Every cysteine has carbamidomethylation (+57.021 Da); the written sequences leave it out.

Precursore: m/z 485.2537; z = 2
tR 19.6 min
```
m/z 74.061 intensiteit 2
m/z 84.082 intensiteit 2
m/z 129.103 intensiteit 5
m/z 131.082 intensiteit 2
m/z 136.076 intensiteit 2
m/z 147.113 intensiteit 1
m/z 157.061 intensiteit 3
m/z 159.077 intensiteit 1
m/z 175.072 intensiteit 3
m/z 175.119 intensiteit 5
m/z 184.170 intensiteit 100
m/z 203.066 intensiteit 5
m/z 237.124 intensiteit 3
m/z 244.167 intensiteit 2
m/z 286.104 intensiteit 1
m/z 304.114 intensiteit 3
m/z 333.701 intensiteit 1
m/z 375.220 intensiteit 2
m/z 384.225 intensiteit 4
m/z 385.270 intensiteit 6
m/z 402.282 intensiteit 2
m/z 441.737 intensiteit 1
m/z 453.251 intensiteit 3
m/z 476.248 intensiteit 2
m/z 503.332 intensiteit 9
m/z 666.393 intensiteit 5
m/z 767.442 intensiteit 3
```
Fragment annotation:
imm. T	74.06
imm. K-NH3	84.08
imm. Y	136.08
a2+	175.07
y1+	175.12
b2+	203.07
b3-H2O+	286.10
b3+	304.11
y5++	333.70
y6-H2O++	375.22
y6++	384.23
y3+	402.28
y7++	441.74
precursor-H2O++	476.25
y4+	503.33
y5+	666.39
y6+	767.44
Best hit: SDTYTVKR (confidence 99%)
Mods: none; Elemental formula: C41H68N12O15; Precursor error: +0.1 ppm; Intensity explained: 29%; Backbone bonds with an ion: 6 of 7; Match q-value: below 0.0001; Organism: Ectocarpus siliculosus; Stretches of unproven order: V6-K7

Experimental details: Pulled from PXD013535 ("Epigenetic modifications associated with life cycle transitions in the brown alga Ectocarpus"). The sample is from Ectocarpus siliculosus. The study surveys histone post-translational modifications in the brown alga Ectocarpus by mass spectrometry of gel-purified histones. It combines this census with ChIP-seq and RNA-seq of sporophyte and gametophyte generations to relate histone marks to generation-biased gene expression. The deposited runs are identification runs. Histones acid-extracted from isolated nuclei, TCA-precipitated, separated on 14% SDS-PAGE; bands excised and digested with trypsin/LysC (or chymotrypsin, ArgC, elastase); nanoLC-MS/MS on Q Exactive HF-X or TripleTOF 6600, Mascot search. Conditions of this sample: strain: Ec32; material: histones from isolated nuclei; extract: acid-extracted histones, SDS-PAGE gel band, protease digest. Peptides were generated by digestion with trypsin. Instrument: Q Exactive HF-X (fragmentation by HCD).